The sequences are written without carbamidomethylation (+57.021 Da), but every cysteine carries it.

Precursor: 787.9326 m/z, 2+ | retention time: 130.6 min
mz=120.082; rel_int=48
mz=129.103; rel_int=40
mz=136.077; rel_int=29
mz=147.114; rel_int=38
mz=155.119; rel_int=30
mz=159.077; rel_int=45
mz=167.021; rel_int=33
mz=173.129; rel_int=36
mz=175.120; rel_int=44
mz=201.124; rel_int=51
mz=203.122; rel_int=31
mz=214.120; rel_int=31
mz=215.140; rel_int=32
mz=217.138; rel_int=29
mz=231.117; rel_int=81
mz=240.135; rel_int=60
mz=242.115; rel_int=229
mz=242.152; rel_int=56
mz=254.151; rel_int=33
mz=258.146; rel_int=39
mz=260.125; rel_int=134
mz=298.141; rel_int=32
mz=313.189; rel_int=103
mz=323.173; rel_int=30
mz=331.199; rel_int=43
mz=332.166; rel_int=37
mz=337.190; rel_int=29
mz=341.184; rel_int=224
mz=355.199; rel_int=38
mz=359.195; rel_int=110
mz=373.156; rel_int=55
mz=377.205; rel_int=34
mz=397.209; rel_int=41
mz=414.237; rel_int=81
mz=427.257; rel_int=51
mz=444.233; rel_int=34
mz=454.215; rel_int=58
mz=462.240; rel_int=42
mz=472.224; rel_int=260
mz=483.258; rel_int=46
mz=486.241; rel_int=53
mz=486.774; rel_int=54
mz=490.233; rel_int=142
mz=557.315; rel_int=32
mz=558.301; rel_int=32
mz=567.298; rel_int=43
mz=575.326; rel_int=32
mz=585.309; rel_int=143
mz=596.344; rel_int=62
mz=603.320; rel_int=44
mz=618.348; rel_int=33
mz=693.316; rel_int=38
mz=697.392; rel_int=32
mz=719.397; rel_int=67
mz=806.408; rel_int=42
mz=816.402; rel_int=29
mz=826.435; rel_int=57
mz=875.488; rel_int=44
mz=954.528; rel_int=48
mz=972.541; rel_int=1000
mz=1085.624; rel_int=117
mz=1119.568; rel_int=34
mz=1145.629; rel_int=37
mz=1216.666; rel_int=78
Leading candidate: TGTVMIPGVTQLTEK [99%]
Monoisotopic mass: 1573.8385 Da
Precursor error: +7.7 ppm
Backbone bonds with an ion: 10 of 14
Organism: Homo sapiens
Precursor neutral mass: 1573.851 Da
Interpreted peaks:
y1-18: 129.103
y1: 147.114
b2: 159.077
int(TV-28): 173.129
int(TV): 201.124
int(VM-28): 203.122
int(LT): 215.140
int(VM): 231.117
b3-18: 242.115
int(QL): 242.152
int(PGV): 254.151
y2-18: 258.146
b3: 260.125
a4: 331.199
int(TVM): 332.166
b4-18: 341.184
int(PGVT): 355.199
b4: 359.195
y3: 377.205
a5: 462.240
b5-18: 472.224
int(PGVTQ): 483.258
y9^2: 486.774
b5: 490.233
a6: 575.326
b6-18: 585.309
int(PGVTQL): 596.344
b6: 603.320
y5: 618.348
y6: 719.397
y8: 875.488
y9-18: 954.528
y9: 972.541
y10: 1085.624
y11: 1216.666

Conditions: Sample source (organism): Homo sapiens. The proteins underwent trypsin digestion. The peptide ions were fragmented by HCD.